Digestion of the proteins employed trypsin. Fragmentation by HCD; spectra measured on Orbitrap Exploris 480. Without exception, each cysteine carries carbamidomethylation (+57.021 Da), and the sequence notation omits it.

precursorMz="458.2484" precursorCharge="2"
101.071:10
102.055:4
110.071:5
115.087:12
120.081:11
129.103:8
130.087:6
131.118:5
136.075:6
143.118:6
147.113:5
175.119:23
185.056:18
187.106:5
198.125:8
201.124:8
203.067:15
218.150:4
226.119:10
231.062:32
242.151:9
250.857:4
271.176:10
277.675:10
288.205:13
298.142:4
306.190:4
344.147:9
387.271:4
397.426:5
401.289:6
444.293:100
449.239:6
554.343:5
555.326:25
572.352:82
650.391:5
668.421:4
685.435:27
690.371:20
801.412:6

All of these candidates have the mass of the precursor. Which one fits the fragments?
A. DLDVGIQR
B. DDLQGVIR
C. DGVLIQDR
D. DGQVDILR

B fits best.

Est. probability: 99%
Peak labels: Q immonium = 101.071, y1 = 175.119, a2 = 203.067, b2 = 231.062, LQ internal = 242.151, y2-NH3 = 271.176, y2 = 288.205, b3 = 344.147, y3 = 387.271, y4 = 444.293, prec-H2O++ = 449.239, y5-NH3 = 555.326, y5 = 572.352, y6 = 685.435